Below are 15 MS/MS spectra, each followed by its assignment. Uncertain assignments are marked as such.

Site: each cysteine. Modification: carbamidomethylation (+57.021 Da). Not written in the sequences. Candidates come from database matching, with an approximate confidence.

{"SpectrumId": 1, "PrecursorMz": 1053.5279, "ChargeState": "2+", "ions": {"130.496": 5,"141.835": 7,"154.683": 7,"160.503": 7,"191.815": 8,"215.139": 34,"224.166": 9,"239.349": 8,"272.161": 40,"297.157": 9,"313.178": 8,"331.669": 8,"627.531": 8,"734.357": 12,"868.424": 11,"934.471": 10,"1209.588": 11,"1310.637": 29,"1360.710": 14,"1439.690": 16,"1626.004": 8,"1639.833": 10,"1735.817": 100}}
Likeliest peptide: no reliable match

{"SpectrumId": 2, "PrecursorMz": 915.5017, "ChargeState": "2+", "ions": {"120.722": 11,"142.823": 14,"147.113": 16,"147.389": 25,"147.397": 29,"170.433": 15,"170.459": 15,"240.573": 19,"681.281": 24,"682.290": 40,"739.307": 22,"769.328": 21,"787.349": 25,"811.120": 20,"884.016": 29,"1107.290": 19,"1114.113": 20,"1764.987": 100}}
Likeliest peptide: not identified

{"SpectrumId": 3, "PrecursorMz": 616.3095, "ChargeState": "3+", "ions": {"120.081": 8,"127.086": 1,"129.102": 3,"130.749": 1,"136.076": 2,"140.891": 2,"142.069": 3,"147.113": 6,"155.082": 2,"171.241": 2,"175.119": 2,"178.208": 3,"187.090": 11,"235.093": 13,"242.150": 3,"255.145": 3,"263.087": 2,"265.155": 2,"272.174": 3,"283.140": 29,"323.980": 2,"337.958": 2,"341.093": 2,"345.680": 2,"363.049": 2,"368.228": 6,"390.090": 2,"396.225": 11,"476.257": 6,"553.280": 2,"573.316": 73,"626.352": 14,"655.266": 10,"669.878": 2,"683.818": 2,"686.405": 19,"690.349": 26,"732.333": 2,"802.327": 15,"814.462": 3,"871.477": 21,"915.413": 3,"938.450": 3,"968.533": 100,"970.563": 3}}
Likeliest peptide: no reliable match

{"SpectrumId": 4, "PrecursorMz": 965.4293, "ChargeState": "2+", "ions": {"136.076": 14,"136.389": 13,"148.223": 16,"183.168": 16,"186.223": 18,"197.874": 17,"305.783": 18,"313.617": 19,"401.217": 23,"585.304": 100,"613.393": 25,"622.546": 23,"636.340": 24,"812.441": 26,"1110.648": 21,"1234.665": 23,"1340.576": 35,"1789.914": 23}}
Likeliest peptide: AENFKMDDDDIFQVDK
Match confidence: low, 60%
Explained peaks: {"y5": 636.340, "y11": 1340.576}

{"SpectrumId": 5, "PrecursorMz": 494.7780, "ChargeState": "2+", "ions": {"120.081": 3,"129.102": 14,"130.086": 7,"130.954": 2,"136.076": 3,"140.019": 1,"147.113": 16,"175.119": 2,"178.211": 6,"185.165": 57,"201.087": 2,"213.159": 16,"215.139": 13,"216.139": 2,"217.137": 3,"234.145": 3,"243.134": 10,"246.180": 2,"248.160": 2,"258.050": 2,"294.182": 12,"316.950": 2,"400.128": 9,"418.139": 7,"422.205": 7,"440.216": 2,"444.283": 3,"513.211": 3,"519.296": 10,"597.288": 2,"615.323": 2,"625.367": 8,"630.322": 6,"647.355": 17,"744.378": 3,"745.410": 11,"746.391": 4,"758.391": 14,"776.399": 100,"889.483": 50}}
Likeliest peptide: VLEQCIVK
Match confidence: very high, 98%
Precursor error: -0.9 ppm
Explained peaks: {"y1-H2O": 129.102, "y1-NH3": 130.086, "y1": 147.113, "a2": 185.165, "b2": 213.159, "internal-LE-CO": 215.139, "internal-LE": 243.134, "y2": 246.180, "internal-EQC-H2O": 400.128, "internal-EQC": 418.139, "y4": 519.296, "y5": 647.355, "y6-H2O": 758.391, "y6": 776.399, "y7": 889.483}

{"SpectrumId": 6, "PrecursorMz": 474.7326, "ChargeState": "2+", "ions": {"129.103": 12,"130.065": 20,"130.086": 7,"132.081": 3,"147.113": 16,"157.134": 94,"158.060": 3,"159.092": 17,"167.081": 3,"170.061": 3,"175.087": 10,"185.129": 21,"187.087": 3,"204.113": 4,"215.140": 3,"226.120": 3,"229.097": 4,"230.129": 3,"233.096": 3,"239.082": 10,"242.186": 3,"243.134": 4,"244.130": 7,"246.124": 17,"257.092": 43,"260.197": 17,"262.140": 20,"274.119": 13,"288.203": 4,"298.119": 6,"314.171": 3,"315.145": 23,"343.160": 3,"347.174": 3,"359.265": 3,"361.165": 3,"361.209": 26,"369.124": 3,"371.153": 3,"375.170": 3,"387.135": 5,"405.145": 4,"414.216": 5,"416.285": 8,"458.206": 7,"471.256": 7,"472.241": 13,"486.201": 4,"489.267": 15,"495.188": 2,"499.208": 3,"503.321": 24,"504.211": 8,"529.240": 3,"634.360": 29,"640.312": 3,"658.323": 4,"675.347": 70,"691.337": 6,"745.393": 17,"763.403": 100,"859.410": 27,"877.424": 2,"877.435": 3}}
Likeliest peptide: unassigned

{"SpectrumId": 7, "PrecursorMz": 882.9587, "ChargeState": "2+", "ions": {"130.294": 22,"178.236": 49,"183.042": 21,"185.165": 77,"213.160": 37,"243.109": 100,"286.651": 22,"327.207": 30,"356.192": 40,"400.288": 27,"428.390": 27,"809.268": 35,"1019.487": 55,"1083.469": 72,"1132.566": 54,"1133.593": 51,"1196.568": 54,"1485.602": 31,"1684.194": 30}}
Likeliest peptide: unassigned

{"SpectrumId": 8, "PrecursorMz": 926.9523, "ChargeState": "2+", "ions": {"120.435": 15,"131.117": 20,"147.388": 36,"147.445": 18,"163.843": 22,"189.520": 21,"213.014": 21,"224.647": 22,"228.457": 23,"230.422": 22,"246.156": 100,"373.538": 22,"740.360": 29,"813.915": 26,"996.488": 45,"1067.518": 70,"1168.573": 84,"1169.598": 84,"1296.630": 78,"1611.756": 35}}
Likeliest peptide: LQDAQQTAANALHEDAR via the M+1 peak
Match confidence: high, 90%
Explained peaks: {"y2": 246.156, "y6": 740.360, "y9": 996.488, "y10": 1067.518, "y11": 1168.573, "y12": 1296.630}

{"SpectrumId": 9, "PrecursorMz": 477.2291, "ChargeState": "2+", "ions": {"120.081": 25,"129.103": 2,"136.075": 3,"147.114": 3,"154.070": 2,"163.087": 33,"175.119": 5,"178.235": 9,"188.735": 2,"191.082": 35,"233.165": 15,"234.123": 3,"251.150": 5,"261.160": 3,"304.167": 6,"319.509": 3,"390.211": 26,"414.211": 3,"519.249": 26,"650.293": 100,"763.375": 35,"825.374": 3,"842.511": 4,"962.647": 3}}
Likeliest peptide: unassigned

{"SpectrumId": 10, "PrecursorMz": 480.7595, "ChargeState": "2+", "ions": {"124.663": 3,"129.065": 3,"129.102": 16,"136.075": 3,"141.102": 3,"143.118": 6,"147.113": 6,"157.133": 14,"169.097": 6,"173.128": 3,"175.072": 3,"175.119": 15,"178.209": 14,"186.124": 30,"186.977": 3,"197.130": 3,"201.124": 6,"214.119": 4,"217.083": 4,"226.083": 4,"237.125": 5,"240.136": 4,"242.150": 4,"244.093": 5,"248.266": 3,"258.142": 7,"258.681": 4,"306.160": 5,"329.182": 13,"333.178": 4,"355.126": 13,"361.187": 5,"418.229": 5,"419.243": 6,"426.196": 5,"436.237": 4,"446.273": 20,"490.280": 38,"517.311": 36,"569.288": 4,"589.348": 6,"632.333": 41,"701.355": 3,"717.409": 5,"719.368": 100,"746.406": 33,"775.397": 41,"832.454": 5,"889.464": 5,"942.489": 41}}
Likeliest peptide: AGLSDAGTLR
Match confidence: very high, 99%
Precursor error: +0.9 ppm
Explained peaks: {"b2": 129.065, "internal-LS-CO": 173.128, "y1": 175.119, "internal-LS": 201.124, "internal-GLS-H2O": 240.136, "b3": 242.150, "internal-DAG": 244.093, "internal-GLS": 258.142, "b4": 329.182, "b5-H2O": 426.196, "y9-H2O++": 436.237, "y4": 446.273, "y5": 517.311, "y6": 632.333, "y7-H2O": 701.355, "y7": 719.368, "y8": 832.454, "y9": 889.464}

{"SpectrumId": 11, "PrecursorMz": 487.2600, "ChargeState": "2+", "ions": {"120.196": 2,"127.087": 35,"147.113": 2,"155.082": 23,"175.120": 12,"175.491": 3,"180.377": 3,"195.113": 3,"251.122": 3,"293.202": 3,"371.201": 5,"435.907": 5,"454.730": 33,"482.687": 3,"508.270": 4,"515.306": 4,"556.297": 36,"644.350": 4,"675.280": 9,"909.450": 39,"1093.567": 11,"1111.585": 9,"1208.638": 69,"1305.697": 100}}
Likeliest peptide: unassigned

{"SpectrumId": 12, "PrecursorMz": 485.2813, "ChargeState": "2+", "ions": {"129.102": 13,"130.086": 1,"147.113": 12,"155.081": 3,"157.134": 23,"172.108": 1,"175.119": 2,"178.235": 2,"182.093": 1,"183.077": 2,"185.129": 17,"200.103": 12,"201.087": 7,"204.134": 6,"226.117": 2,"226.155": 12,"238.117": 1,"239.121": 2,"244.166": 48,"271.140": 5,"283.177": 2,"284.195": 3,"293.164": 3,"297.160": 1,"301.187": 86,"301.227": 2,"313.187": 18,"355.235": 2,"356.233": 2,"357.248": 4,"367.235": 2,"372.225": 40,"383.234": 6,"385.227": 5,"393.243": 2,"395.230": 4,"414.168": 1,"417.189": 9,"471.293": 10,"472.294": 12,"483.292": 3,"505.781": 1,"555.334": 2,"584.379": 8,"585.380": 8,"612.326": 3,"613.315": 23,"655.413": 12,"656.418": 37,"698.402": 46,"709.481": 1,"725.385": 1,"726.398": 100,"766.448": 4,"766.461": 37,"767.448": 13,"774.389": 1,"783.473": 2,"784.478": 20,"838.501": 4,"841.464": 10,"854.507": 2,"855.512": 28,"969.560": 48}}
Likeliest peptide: MERPVLPK
Match confidence: high, 85%
Precursor error: +0.3 ppm
Explained peaks: {"y1-H2O": 129.102, "y1-NH3": 130.086, "y1": 147.113, "y2-H2O": 226.155, "y2": 244.166, "y6++": 355.235, "y3": 357.248, "b3": 417.189, "b5": 613.315, "a6": 698.402, "y6": 709.481, "b6": 726.398, "y7": 838.501, "precursor": 969.560}

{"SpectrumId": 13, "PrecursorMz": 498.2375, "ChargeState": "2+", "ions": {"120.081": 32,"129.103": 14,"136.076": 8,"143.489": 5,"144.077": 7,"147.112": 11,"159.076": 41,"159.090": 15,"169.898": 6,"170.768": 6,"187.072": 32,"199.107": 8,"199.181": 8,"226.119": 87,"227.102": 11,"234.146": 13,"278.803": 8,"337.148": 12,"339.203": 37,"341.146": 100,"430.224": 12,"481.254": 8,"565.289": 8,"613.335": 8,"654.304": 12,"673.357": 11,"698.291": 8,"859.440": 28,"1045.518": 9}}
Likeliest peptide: no reliable match

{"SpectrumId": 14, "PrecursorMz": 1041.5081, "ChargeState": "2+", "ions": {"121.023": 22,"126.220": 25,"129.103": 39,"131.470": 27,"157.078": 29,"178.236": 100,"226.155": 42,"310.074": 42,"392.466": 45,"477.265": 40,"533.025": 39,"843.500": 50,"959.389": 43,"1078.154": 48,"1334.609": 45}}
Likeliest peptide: KAHPVNTTKDDVGNDEVDK
Match confidence: low, 60%
Explained peaks: {"y1-H2O": 129.103, "y12": 1334.609}

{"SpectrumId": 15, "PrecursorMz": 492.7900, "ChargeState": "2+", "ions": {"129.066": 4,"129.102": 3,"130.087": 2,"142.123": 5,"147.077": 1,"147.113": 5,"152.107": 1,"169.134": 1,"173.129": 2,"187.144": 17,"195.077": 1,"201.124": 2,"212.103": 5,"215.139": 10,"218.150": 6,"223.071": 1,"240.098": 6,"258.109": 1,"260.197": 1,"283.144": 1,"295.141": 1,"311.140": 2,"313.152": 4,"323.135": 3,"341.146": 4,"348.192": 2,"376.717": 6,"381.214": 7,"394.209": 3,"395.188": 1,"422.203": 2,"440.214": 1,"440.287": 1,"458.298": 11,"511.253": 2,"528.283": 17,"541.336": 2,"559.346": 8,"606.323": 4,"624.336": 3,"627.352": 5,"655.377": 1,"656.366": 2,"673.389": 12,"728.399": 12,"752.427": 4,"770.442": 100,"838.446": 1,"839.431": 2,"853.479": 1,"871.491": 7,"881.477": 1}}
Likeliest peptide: ITPNTPTLK
Match confidence: moderate, 75%
Other candidates: ITPNTPTIK (very low, 25%)
Explained peaks (best match): {"y1-H2O": 129.102, "y1-NH3": 130.087, "y1": 147.113, "a2": 187.144, "internal-PN": 212.103, "b2": 215.139, "y2": 260.197, "internal-TPN-H2O": 295.141, "internal-TPN": 313.152, "y7-H2O++": 376.717, "y4-H2O": 440.287, "y4": 458.298, "internal-PNTPT": 511.253, "y5-H2O": 541.336, "y5": 559.346, "b6-H2O": 606.323, "b6": 624.336, "y6-H2O": 655.377, "y6-NH3": 656.366, "y6": 673.389, "y7-H2O": 752.427, "y7": 770.442, "y8-H2O": 853.479, "y8": 871.491}

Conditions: Species listed for the study: Spodoptera frugiperda and Trichoplusia ni. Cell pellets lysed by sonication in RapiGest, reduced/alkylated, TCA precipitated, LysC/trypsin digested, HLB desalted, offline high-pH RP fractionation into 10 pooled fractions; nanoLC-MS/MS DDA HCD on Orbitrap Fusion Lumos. Proteins were subjected to digestion with trypsin. Fragments with a clear isotope pattern were recalculated as singly charged ions.